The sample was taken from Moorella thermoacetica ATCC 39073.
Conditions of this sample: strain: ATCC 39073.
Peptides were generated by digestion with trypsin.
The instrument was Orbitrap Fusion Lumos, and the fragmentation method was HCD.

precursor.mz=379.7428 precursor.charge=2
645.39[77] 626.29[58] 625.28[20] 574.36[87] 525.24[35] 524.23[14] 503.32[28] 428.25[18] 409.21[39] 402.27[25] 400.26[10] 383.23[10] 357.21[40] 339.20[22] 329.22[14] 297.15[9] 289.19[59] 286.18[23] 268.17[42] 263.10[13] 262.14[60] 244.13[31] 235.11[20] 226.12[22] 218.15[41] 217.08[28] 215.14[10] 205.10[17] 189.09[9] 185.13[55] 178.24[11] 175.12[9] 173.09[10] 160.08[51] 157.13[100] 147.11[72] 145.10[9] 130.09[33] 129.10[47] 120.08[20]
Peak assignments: y1-H2O at 129.10; y1-NH3 at 130.09; int AT-CO at 145.10; y1 at 147.11; a2 at 157.13; int AT at 173.09; b2 at 185.13; int TL at 215.14; y2 at 218.15; int AAT-H2O at 226.12; int AAT at 244.13; int ATL-H2O at 268.17; int ATL at 286.18; y3 at 289.19; a4 at 329.22; b4-H2O at 339.20; b4 at 357.21; y4 at 402.27; y5 at 503.32; y6 at 574.36; y7 at 645.39
Plausible peptides:
  LAATLAAK (0.99)
Modifications: none; Calculated monoisotopic mass: 757.4698 Da; Mass error: +1.7 ppm; Matched intensity: 65%; Bonds covered: 7 of 7; Precursor neutral mass: 757.471 Da; Residues the ladder does not order: none